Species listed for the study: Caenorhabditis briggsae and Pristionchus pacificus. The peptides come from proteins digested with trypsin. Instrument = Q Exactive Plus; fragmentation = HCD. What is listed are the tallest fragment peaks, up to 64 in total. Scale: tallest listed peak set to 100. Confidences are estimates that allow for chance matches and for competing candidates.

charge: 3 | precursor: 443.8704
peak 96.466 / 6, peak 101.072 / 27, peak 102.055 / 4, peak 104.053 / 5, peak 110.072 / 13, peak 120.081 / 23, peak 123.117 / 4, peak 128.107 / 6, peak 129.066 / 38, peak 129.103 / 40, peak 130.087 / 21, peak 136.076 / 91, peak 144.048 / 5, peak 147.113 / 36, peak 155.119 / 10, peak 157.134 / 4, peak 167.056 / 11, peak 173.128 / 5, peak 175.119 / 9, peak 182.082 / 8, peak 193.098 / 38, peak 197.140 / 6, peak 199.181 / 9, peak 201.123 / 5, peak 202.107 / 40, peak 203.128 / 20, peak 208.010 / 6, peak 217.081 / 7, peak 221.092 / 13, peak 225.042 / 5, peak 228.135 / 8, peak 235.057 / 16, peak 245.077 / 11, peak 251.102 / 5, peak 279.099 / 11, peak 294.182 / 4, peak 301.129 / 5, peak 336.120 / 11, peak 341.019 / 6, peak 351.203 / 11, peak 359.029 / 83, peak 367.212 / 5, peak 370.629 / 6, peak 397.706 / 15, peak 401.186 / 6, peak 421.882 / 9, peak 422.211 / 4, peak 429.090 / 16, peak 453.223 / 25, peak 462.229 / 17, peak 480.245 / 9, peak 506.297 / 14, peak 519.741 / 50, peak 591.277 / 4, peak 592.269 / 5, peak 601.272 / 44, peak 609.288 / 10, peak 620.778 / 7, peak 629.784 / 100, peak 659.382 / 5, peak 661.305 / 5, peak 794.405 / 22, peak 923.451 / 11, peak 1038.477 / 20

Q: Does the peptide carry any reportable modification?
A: No.

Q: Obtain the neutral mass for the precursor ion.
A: A neutral mass of 1328.589 Da follows from (m/z − 1.00728) × 3.

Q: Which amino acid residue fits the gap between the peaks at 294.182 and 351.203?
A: A difference of 57.021 is observed; it matches glycine (G), residue mass 57.021.

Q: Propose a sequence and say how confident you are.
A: AGYDEGKEEGFK
Confidence: 0.99

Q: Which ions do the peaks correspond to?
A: a2 at 101.072; imm E at 102.055; imm F at 120.081; b2 at 129.066; y1-H2O at 129.103; y1-NH3 at 130.087; imm Y at 136.076; y1 at 147.113; int GY-CO at 193.098; int DE-CO at 217.081; int GY at 221.092; int DE at 245.077; int YD-CO at 251.102; int YD at 279.099; y2 at 294.182; int GYD at 336.120; y3 at 351.203; y7++ at 397.706; y10+++ at 401.186; y8-H2O++ at 453.223; y8++ at 462.229; y4 at 480.245; y9++ at 519.741; y5-H2O at 591.277; y10++ at 601.272; y5 at 609.288; y11-H2O++ at 620.778; y11++ at 629.784; y7 at 794.405; y8 at 923.451; y9 at 1038.477